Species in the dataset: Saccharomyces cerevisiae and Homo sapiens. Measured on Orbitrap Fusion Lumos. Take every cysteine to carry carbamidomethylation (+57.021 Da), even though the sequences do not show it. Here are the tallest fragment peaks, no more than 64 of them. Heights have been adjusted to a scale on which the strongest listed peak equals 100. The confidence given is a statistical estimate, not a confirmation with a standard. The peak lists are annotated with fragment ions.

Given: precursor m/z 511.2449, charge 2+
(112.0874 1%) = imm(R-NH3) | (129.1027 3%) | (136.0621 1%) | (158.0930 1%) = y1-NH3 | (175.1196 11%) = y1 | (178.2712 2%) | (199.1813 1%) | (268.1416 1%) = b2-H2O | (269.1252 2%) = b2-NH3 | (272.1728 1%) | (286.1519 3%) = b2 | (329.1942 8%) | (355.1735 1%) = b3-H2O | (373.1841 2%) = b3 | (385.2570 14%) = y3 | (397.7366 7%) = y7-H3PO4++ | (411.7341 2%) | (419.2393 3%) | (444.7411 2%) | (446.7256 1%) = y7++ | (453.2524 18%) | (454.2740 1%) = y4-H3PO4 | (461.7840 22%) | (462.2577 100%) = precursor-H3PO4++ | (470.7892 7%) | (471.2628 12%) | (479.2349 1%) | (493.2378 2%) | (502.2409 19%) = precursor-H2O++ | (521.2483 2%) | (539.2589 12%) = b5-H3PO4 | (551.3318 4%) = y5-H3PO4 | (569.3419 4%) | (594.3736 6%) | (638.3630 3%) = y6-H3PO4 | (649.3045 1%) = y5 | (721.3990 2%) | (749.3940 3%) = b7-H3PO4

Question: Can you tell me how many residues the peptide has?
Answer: Length: 8 residues.

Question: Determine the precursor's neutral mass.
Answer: 1020.475 Da, which is the difference m/z − 1.00728 multiplied by 2.

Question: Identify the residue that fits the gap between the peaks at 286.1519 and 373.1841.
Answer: The gap comes to 87.0322. The residue that fits is serine (S), residue mass 87.0320.

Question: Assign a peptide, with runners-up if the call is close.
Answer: ERSPS(ph)PLR (prob. 0.95)

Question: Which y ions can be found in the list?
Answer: y1, y3, y5 and y7.